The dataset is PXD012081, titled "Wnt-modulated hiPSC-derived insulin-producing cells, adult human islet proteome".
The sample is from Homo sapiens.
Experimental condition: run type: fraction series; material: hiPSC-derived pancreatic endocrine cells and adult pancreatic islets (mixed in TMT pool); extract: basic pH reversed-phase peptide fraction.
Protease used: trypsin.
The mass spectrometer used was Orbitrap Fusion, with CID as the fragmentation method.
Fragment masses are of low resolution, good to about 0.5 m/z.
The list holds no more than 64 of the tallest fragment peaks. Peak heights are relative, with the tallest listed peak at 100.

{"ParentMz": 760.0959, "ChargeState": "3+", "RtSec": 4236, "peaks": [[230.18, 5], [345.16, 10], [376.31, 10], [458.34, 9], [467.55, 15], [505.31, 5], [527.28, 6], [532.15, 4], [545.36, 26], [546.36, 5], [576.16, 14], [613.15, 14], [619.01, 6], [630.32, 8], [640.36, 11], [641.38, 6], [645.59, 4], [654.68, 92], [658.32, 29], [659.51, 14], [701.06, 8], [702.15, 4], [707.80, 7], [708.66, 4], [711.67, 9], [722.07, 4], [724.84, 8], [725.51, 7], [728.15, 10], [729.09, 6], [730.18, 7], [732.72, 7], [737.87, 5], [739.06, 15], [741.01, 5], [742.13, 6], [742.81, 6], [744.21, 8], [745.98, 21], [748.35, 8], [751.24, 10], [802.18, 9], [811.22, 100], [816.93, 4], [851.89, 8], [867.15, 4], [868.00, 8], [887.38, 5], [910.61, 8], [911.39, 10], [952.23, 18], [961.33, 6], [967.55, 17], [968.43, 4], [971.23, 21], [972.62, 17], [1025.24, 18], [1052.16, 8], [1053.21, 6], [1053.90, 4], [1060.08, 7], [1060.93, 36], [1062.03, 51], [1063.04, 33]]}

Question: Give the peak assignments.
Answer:
345.16  b1
376.31  y1
458.34  b2
467.55  y4²⁺
505.31  y2
527.28  b3-H2O
545.36  b3
546.36  b3 13C
576.16  y3
619.01  y7²⁺
640.36  b4-H2O
641.38  b4-H2O 13C
654.68  y8²⁺
658.32  b4
659.51  b4 13C
802.18  y11-H2O²⁺
811.22  y11²⁺
851.89  b12²⁺
911.39  y13²⁺
952.23  b14²⁺
967.55  y14²⁺

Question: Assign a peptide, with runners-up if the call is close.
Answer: [+229.1629]-DLSIPTDASSEK[+229.1629]AEK[+229.1629]
Assignment confidence: 0.99

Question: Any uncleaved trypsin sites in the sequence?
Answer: Yes, 1; the enzyme did not cut after K12.

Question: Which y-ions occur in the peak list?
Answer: y1, y2, y3, y4, y7, y8, y11, y13 and y14.

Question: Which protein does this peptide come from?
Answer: Microtubule-associated protein 2 (MAP2, P11137), residues 1003 to 1017.